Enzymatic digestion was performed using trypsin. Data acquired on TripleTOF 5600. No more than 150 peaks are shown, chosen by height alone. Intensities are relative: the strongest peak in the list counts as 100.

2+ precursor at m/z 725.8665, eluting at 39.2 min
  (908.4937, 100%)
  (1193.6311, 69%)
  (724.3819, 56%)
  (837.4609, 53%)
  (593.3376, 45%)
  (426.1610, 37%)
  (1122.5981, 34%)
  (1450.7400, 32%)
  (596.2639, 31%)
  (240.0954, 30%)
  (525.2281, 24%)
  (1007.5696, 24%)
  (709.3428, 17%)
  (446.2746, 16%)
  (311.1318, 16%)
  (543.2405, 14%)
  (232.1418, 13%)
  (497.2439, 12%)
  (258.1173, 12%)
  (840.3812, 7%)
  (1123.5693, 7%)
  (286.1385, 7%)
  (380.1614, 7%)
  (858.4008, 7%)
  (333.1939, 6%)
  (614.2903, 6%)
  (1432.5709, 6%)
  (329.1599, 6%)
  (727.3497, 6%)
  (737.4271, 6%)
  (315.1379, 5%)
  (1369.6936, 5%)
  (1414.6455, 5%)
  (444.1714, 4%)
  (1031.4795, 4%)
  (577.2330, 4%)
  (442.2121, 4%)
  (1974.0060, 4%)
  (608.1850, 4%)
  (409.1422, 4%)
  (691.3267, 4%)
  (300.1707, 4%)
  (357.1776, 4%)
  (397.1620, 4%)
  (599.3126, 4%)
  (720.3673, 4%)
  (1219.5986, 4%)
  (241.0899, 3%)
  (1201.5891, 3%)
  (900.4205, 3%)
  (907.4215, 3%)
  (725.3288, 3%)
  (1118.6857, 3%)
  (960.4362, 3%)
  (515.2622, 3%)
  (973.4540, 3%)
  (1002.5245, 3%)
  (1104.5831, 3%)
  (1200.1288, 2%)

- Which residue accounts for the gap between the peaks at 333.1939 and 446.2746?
  The two peaks differ by 113.0807; this matches leucine or isoleucine (L/I), residue mass 113.0841.

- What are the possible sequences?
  {"EQADVALMFLTGR": "very strong"}

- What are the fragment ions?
  232.1418 (y2), 240.0954 (b2-H2O), 286.1385 (int. ADV), 311.1318 (b3-H2O), 333.1939 (y3), 357.1776 (int. ADVA), 426.1610 (b4-H2O), 444.1714 (b4), 446.2746 (y4), 525.2281 (b5-H2O), 543.2405 (b5), 593.3376 (y5), 596.2639 (b6-H2O), 614.2903 (b6), 709.3428 (b7-H2O), 837.4609 (y7), 840.3812 (b8-H2O), 858.4008 (b8), 908.4937 (y8), 1007.5696 (y9), 1104.5831 (y10-H2O), 1122.5981 (y10), 1193.6311 (y11), 1201.5891 (b11-H2O), 1219.5986 (b11), 1450.7400 (parent)